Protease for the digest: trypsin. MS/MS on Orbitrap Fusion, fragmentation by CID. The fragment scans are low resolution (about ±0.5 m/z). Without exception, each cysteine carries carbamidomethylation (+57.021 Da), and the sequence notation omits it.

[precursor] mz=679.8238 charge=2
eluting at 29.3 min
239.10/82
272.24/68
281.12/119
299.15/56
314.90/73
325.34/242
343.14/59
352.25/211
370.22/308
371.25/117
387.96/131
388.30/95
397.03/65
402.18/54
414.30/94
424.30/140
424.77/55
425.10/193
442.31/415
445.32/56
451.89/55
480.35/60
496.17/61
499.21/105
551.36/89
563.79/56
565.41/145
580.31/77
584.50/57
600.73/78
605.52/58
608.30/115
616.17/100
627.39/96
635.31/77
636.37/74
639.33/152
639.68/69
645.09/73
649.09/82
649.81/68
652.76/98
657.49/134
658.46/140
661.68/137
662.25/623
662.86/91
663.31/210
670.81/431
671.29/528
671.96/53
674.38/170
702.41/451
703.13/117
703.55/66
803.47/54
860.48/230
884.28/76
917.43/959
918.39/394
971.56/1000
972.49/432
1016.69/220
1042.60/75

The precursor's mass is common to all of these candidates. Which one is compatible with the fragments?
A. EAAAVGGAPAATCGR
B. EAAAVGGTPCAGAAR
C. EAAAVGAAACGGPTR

Selected: B, EAAAVGGTPCAGAAR. The matched b and y ions number 12 for A, 14 for B and 7 for C.

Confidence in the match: 99%
Ions assigned:
| m/z | ion |
|---|---|
| 917.43 | y10 |
| 671.29 | parent-H2O 2+ |
| 702.41 | y7 |
| 442.31 | b5 |
| 918.39 | y10 M+1 |
| 325.34 | b4-H2O |
| 860.48 | y9 |
| 1016.69 | y11 |
| 639.33 | b8-H2O |
| 424.30 | b5-H2O |
| 657.49 | b8 |
| 499.21 | b6 |
| 414.30 | a5 |
| 1042.60 | b12 |
| 272.24 | b3 |
| 343.14 | b4 |
| 445.32 | y5 |
| 402.18 | y8 2+ |
| 803.47 | y8 |